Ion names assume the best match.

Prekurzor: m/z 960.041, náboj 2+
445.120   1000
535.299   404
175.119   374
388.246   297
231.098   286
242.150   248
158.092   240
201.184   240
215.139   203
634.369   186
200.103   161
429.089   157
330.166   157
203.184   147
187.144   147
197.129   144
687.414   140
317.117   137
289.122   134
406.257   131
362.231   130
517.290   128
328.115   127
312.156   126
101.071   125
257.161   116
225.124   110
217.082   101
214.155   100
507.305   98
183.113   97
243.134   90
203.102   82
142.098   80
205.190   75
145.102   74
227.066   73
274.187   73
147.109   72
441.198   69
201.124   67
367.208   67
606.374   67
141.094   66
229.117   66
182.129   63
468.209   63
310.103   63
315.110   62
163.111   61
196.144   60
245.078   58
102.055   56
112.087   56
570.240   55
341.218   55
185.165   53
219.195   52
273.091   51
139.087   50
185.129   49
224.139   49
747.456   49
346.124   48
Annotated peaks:
101.071 immonium Q
102.055 immonium E
112.087 immonium R-NH3
158.092 y1-NH3
175.119 y1
257.161 y2-NH3
274.187 y2
312.156 internal-DTL-H2O
328.115 internal-EDT-H2O
330.166 internal-DTL
341.218 internal-VIQ
346.124 internal-EDT
406.257 b1
507.305 a2
517.290 b2-H2O
535.299 b2
606.374 a3
634.369 b3
687.414 y6
747.456 b4
Proposed peptide: [iTRAQ8plex]-TEVIQLEDTLAQVR (firm, 99%)
Calculated monoisotopic mass: 1918.0678 Da
Backbone bonds with an ion: 7 of 13
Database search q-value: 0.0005
Precursor neutral mass: 1918.067 Da

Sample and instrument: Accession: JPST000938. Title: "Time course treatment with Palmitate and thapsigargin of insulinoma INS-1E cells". The analysed material came from Rattus rattus. Sample details: material: INS-1E insulinoma cells; strain: INS-1E. Proteolytic enzyme: trypsin. The peptide ions were fragmented by HCD; the mass spectrometer was LTQ Orbitrap Velos.